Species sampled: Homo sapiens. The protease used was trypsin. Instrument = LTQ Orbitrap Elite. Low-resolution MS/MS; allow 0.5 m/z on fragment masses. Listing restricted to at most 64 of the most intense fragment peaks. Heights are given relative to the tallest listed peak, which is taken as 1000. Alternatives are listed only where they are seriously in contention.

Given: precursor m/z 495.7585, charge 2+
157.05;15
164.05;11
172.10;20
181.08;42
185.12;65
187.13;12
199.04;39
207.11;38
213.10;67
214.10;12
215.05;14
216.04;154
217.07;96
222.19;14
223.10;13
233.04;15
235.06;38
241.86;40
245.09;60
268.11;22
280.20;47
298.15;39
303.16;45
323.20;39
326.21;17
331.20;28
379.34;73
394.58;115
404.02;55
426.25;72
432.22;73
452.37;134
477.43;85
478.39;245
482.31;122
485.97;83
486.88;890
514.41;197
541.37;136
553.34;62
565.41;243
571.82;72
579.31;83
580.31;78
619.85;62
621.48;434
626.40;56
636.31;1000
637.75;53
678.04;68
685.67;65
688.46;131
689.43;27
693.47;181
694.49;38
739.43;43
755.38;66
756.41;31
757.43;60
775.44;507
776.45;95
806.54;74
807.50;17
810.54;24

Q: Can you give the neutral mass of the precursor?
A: The value is 989.502 Da, the product of (m/z − 1.00728) and 2.

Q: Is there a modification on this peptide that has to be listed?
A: Yes, it is modified: a heavy SILAC label on R9.

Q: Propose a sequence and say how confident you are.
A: SQSFFAAAR(+6) [0.99]

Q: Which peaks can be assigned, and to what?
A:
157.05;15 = unknown
164.05;11 = unknown
172.10;20 = unknown
181.08;42 = y1+
185.12;65 = unknown
187.13;12 = unknown
199.04;39 = b2-NH3+
207.11;38 = unknown
213.10;67 = unknown
214.10;12 = unknown
215.05;14 = unknown
216.04;154 = b2+
217.07;96 = unknown
222.19;14 = unknown
223.10;13 = unknown
233.04;15 = unknown
235.06;38 = unknown
241.86;40 = unknown
245.09;60 = unknown
268.11;22 = unknown
280.20;47 = unknown
298.15;39 = unknown
303.16;45 = b3+
323.20;39 = y3+
326.21;17 = unknown
331.20;28 = unknown
379.34;73 = unknown
394.58;115 = unknown
404.02;55 = unknown
426.25;72 = unknown
432.22;73 = b4-H2O+
452.37;134 = y8++
477.43;85 = unknown
478.39;245 = unknown
482.31;122 = unknown
485.97;83 = unknown
486.88;890 = p-H2O++
514.41;197 = unknown
541.37;136 = y5+
553.34;62 = unknown
565.41;243 = unknown
571.82;72 = unknown
579.31;83 = b5-H2O+
580.31;78 = unknown
619.85;62 = unknown
621.48;434 = unknown
626.40;56 = unknown
636.31;1000 = unknown
637.75;53 = unknown
678.04;68 = unknown
685.67;65 = unknown
688.46;131 = y6+
689.43;27 = y6+ 13C
693.47;181 = unknown
694.49;38 = unknown
739.43;43 = b7+
755.38;66 = unknown
756.41;31 = unknown
757.43;60 = y7-H2O+
775.44;507 = y7+
776.45;95 = y7+ 13C
806.54;74 = unknown
807.50;17 = unknown
810.54;24 = b8+

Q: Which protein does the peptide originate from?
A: Insulin receptor substrate 4 (IRS4, O14654), residues 1089 to 1097.

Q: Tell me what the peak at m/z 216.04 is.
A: m/z 216.04 is assigned as b2+, that is, the first 2 residues (SQ), charge 1+.

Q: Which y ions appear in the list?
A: y1, y3, y5, y6, y7 and y8.

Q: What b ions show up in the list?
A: b2, b3, b7 and b8.